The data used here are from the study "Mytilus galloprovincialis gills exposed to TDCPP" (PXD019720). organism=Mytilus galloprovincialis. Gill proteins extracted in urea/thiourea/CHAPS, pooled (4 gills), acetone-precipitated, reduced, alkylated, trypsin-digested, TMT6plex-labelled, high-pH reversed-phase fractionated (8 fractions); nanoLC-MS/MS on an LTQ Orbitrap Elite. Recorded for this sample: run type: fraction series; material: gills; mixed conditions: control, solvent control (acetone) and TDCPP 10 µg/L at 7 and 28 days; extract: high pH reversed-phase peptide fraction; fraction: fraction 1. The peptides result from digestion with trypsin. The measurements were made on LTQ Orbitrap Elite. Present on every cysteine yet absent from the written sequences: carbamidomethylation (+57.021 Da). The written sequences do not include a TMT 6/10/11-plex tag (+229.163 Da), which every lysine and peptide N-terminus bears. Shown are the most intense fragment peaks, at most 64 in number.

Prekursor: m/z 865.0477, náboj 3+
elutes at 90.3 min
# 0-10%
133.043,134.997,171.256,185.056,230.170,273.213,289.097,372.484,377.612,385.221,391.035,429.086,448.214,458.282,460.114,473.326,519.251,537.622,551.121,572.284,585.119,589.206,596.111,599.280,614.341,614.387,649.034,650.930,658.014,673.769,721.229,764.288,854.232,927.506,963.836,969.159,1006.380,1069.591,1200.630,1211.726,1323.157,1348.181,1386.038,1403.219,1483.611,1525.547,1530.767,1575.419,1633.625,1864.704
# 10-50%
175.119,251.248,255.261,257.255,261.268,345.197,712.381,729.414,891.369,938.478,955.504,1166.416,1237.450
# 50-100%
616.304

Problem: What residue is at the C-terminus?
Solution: Arginine, symbol R.

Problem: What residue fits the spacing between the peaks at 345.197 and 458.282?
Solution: The difference is 113.085, which corresponds to leucine or isoleucine (L/I), residue mass 113.084.

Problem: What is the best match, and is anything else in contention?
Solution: DIRDPEICQACDCDPAGSER
Estimated confidence: 99%

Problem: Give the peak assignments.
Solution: 175.119 [y1]; 448.214 [y4]; 519.251 [y5]; 616.304 [y6]; 891.369 [y8]; 1006.380 [y9]; 1166.416 [y10]; 1237.450 [y11]; 1525.547 [y13]; 1864.704 [y16]; 345.197 [b1]; 458.282 [b2]; 614.387 [b3]; 729.414 [b4]; 955.504 [b6]; 599.280 [y6-NH3]; 712.381 [b4-NH3]; 938.478 [b6-NH3]; 927.506 [a6]; 289.097 [internal CQ]; 385.221 [internal IRD]; 551.121 [internal CDCD]; 133.043 [C(cam) immonium]; 230.170 [whole tag]

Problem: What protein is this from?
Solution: Laminin, beta 1 (MGAL_10B068290, A0A8B6D042), residues 384 to 403.

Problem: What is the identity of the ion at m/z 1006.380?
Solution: The ion y9 gives the peak at m/z 1006.380; it corresponds to the last 9 residues (DCDPAGSER), charge 1+.